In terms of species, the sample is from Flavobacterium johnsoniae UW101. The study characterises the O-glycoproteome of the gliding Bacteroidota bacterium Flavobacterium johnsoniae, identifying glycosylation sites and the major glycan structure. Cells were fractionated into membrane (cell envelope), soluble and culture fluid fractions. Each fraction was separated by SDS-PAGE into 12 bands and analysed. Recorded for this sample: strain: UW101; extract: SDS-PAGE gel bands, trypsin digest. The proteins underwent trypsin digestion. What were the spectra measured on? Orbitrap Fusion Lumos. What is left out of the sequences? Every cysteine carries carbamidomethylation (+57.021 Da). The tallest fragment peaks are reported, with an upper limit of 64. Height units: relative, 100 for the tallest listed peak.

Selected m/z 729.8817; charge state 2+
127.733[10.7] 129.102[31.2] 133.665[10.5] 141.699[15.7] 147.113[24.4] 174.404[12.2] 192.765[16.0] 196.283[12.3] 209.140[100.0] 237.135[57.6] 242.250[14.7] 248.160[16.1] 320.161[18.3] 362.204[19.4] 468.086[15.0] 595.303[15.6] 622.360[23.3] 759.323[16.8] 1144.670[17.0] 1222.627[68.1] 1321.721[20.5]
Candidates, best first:
1) HVDKELDLFNTK, probability 0.99
Modified residues: none
Mass error: -1.8 ppm
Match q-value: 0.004
Protein: Uncharacterized protein (Fjoh_0601, A5FMD1)
Location: 462-473
Observed mass: 1457.749 Da
Peak assignments: 129.102 -> y1-H2O, 147.113 -> y1, 209.140 -> a2, 237.135 -> b2, 248.160 -> y2, 362.204 -> y3, 622.360 -> y5, 1222.627 -> y10, 1321.721 -> y11